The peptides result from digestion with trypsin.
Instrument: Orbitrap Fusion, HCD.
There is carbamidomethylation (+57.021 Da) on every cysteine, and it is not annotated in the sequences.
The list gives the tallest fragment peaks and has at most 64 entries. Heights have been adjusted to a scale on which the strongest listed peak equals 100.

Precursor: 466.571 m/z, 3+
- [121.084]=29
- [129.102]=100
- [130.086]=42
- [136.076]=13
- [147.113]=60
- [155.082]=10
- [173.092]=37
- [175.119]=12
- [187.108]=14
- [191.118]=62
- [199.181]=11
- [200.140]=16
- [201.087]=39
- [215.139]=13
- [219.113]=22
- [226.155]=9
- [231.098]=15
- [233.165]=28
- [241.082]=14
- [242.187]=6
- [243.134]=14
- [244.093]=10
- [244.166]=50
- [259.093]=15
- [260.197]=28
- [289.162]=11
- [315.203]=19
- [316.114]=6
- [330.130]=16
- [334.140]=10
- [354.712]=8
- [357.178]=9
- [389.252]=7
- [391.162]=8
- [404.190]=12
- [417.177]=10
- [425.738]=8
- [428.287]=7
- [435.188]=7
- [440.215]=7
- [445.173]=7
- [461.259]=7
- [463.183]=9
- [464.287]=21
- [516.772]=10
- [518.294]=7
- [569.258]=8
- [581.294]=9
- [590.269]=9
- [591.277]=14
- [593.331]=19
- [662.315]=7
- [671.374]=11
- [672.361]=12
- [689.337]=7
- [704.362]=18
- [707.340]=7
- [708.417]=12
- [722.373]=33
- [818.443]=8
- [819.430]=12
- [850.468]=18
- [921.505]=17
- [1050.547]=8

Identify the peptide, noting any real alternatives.
FAEEAKEEGFLK
Conf.: 0.99

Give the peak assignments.
129.102 (y1-H2O) | 130.086 (y1-NH3) | 147.113 (y1) | 191.118 (a2) | 219.113 (b2) | 242.187 (y2-H2O) | 260.197 (y2) | 316.114 (int(EEG)) | 330.130 (int(AEE)) | 334.140 (int(EGF)) | 425.738 (y7^2) | 461.259 (y8^2) | 463.183 (int(EEGF)) | 464.287 (y4) | 516.772 (y9-H2O^2) | 581.294 (y10-H2O^2) | 593.331 (y5) | 704.362 (y6-H2O) | 722.373 (y6) | 850.468 (y7) | 921.505 (y8) | 1050.547 (y9)

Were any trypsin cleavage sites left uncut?
1, located after K6.

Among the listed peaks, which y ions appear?
y1, y2, y4, y5, y6, y7, y8 and y9.